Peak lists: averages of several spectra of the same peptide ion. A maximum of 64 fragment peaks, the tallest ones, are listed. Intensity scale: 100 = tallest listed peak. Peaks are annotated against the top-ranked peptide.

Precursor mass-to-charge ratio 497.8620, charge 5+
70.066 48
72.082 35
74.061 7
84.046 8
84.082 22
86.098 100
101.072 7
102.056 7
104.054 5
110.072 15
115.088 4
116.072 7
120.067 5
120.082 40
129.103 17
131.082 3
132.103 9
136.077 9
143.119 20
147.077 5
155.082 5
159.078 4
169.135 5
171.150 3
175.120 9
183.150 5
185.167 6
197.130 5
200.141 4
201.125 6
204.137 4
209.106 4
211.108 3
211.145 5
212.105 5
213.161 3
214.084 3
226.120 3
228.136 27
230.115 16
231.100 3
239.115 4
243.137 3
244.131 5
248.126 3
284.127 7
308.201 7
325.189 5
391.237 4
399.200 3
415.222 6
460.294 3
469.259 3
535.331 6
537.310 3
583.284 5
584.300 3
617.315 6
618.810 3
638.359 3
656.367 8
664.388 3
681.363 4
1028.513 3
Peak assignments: 175.120 (y1 +R); 469.259 (y3 +FF); 1028.513 (y8); 583.284 (y9^2 +H); 618.810 (y10^2 +A); 460.294 (b4); 664.388 (b6 +FG); 212.105 (internal SAA-H2O); 228.136 (internal GLG); 230.115 (internal SAA); 72.082 (immonium V); 84.082 (immonium K-NH3); 86.098 (immonium L/I); 104.054 (immonium M); 110.072 (immonium H); 120.082 (immonium F)
Peptide: KIAFFGLGSSAAVAHDAMNKFFR - fairly confident, 90%
Modifications: none
Molecular formula: C115H173N31O29S
Matched intensity: 49%
Protein: HTH-type transcriptional regulator HexR (hexR, P46118)
Residues the ladder does not order: K1-F4, F5-G6, L7-V13, D16-K20

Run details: Taxonomy: Escherichia coli. The spectra were recorded with HCD fragmentation.